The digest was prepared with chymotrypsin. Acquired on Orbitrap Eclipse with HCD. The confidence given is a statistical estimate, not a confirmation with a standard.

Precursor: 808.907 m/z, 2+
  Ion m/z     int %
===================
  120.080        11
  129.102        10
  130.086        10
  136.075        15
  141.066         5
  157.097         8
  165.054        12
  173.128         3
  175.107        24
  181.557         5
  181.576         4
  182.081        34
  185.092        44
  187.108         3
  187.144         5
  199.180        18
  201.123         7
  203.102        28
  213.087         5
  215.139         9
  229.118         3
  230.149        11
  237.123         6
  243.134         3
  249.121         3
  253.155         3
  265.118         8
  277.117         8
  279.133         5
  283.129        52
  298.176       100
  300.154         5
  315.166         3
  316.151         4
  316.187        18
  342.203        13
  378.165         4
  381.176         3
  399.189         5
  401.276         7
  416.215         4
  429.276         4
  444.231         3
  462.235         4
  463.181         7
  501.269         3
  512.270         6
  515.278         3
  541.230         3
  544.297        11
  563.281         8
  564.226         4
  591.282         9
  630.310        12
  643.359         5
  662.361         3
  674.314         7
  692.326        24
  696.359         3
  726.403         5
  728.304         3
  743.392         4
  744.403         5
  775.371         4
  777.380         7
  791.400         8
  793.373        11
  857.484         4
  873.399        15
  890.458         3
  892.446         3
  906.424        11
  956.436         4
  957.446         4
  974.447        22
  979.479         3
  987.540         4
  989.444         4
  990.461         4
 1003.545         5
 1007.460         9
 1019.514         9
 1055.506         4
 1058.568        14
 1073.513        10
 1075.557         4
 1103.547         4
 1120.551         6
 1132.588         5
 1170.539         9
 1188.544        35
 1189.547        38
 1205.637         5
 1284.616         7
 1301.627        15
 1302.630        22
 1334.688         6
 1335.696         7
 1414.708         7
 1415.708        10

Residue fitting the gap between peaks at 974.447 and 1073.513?
Difference 99.066, in line with valine (V) (residue mass 99.068).

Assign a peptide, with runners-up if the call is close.
TTLIDVTKGQ(+0.98)FETY
Conf.: 98%

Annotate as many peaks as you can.
120.08 (imm. F), 136.08 (imm. Y), 173.13 (internal VT-28), 175.11 (a2), 182.08 (y1), 185.09 (b2-18), 187.14 (internal TL-28), 201.12 (internal VT), 203.10 (b2), 215.14 (internal TL), 229.12 (internal ID), 230.15 (internal TK), 249.12 (internal Q(+0.98)F-28), 265.12 (y2-18), 277.12 (internal Q(+0.98)F), 283.13 (y2), 298.18 (b3-18), 315.17 (internal KGQ(+0.98)), 316.15 (internal DVT), 316.19 (b3), 342.20 (internal LID), 378.17 (internal FET), 401.28 (a4), 416.22 (internal TKGQ(+0.98)), 429.28 (b4), 462.24 (internal KGQ(+0.98)F), 463.18 (internal GQ(+0.98)FE), 541.23 (y4-18), 544.30 (b5), 643.36 (b6), 726.40 (b7-18), 873.40 (y7), 956.44 (y8-18), 957.45 (y8-18 13C), 974.45 (y8), 1055.51 (y9-18), 1058.57 (b10), 1073.51 (y9), 1170.54 (y10-18), 1188.54 (y10), 1189.55 (y10 13C), 1205.64 (b11), 1301.63 (y11), 1302.63 (y11 13C), 1334.69 (b12), 1335.70 (b12 13C), 1414.71 (y12), 1415.71 (y12 13C)

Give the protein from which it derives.
Acid ceramidase (ASAH1, Q13510), residues 371 to 384.

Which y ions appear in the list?
y1, y2, y7, y8, y9, y10, y11 and y12.

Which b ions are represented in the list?
b2, b3, b4, b5, b6, b10, b11 and b12.

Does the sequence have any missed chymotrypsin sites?
2 left uncut: after L3 and F11.